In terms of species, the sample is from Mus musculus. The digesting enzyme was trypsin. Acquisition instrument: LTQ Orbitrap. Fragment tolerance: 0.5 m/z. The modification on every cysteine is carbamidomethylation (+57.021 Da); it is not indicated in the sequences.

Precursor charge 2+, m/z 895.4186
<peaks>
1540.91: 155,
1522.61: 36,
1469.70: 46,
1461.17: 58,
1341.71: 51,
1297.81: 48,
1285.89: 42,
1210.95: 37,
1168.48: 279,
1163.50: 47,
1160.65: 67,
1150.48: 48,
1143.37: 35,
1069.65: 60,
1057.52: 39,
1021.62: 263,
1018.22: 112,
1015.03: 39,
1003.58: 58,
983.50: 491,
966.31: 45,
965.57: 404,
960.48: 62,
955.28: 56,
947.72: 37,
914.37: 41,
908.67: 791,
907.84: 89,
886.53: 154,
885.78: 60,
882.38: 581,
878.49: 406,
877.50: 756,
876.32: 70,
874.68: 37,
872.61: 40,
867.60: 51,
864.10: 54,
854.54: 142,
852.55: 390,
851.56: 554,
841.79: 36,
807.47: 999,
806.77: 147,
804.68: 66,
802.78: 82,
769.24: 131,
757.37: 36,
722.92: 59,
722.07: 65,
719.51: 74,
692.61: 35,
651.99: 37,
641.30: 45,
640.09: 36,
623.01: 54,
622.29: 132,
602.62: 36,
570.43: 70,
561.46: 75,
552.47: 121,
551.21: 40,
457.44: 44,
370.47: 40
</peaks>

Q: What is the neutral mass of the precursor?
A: The neutral mass is 1788.823 Da, from (m/z − 1.00728) × 2.

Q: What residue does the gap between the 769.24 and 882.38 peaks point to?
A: gap=113.14; residue=leucine or isoleucine (L/I); residue mass=113.08

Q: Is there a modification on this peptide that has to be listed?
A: Yes. Modification entry: a heavy SILAC label on K15.

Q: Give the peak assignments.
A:
807.47	y7
908.67	y8
1021.62	y9
1168.48	y10
1297.81	y11
622.29	b5
769.24	b6
882.38	b7
983.50	b8
1469.70	b12
1540.91	b13
561.46	y5-H2O
1003.58	y9-H2O
965.57	b8-H2O
1522.61	b13-H2O
854.54	a7
886.53	p-H2O^2

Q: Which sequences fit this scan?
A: AEEYEFLTPMEEAPK[Label:13C(6)] (almost certain, 99%)

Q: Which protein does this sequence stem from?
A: Rho GDP-dissociation inhibitor 1 (Arhgdia, Q99PT1), residues 153 to 167.

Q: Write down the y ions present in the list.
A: y7, y8, y9, y10 and y11.

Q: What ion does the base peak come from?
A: The peak at m/z 807.47 belongs to y7, i.e. the last 7 residues (PMEEAPK), charge 1+.

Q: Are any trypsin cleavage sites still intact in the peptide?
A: It has none.